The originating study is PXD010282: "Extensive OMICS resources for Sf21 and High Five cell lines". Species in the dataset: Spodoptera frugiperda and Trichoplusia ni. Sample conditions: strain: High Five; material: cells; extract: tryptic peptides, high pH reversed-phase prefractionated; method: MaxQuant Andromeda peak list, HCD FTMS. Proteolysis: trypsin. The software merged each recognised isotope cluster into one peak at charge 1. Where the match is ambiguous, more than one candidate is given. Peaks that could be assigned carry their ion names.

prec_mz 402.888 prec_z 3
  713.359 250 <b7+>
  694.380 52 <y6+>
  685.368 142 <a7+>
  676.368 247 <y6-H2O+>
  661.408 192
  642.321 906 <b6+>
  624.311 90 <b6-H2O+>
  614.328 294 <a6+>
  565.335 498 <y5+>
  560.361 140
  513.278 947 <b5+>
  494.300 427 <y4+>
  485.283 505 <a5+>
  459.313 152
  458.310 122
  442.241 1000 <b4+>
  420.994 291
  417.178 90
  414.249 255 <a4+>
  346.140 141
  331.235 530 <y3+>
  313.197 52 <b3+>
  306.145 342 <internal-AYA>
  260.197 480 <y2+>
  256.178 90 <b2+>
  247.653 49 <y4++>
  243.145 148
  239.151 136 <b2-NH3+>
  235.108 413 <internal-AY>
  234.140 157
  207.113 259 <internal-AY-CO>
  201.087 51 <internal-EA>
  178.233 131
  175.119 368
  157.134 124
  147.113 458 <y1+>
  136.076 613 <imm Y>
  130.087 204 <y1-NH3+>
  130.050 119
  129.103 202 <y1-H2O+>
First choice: VRGEAEAYAIK
Estimated probability: 99%
Formula: C53H87N15O17 | Theoretical neutral mass: 1205.6404 Da | Intensity explained: 81% | Cleavages seen: 9 of 10 | Precursor neutral mass: 1205.642 Da | Residues the ladder does not order: V1-R2